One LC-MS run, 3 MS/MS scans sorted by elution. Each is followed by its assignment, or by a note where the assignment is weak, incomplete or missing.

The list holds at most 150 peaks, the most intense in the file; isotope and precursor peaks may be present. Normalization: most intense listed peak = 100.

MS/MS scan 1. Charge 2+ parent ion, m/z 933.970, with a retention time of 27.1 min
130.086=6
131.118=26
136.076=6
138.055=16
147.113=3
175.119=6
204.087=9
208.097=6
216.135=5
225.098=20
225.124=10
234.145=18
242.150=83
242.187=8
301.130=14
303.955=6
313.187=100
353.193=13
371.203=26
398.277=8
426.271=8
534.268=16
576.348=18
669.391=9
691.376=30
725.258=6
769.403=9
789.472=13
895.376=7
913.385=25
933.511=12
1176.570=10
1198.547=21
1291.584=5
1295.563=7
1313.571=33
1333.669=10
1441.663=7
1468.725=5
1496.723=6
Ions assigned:
  147.113 y1 +K
  234.145 y2 +S
  371.203 y3 +H
  534.268 y4 +Y
  1176.570 y12
  1313.571 y13 +D(na)
  1441.663 y14 +K
  242.150 b2 +LQ
  313.187 b3 +A
  426.271 b4 +L
  691.376 b6 +KD(na)
  1333.669 b14
  1496.723 b15 +Y
  130.086 y1-17
  216.135 y2-18
  353.193 y3-18
  1295.563 y13-18
  225.124 b2-17
  398.277 a4
  225.098 internal-HS
  242.187 internal-LK
  301.130 internal-YH
  136.076 Y immonium
Leading candidate: LQALKDGGGASLAEYHSK and a sodium ion in place of a proton (+21.982 Da), position not fixed by the fragments [strong]
From protein: Apolipoprotein A-I (APOA1, A0A9L0RR06)

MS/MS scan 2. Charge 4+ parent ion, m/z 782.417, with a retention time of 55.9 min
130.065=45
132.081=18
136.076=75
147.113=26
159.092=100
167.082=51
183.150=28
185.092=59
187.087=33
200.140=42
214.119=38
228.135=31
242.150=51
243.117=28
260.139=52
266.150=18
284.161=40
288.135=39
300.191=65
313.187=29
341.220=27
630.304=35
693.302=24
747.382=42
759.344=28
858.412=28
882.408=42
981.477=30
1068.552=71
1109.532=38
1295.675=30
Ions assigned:
  147.113 y1 +K
  630.304 y5
  759.344 y6 +E
  858.412 y7 +V
  1068.552 y9 +PI
  1295.675 y11 +NL
  288.135 b2 +TW
  882.408 b8
  981.477 b9 +V
  1109.532 b10 +Q
  260.139 a2
  167.082 internal-PS-18
  185.092 internal-PS
  200.140 internal-VQ-28
  214.119 internal-VN
  228.135 internal-VQ
  242.150 internal-LQ
  266.150 internal-PSV-18
  284.161 internal-PSV
  300.191 internal-SVL
  313.187 internal-VVN
  341.220 internal-VLQ
  159.092 W immonium
Leading candidate: TWTGHIGEVQPSVLQVVNLPIVEHSVC(cam)K [strong]
Share of listed intensity explained: 77%; From protein: Prothrombin (F2, F7BFJ1)

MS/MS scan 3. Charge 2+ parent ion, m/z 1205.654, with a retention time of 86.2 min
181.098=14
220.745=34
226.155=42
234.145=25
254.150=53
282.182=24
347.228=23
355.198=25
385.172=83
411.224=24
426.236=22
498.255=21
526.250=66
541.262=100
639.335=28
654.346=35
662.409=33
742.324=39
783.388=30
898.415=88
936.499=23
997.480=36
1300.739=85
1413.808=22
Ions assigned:
  234.145 y2 +SK
  347.228 y3 +L
  662.409 y6 +TTI
  1300.739 y12
  1413.808 y13 +L
  254.150 b2 +(cam)-VP
  355.198 b3 +T
  426.236 b4 +A
  541.262 b5 +D
  654.346 b6 +L
  783.388 b7 +E
  898.415 b8 +D
  997.480 b9 +V
  226.155 a2
  282.182 internal-PLA
  385.172 internal-PTAD
  411.224 internal-PLAE
  498.255 internal-PTADL
  526.250 internal-PLAED
  639.335 internal-PLAEDI
Leading candidate: (cam)-VPTADLEDVLPLAEDITTILSK [moderate]

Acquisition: Derived from Equus caballus. Sample details: material: synovial fluid; health: healthy; collection: post mortem, abattoir; extract: ProteoMiner low-abundance protein enrichment, on-bead tryptic digest. Enzyme used for proteolysis: trypsin. Instrument for these spectra: Q Exactive.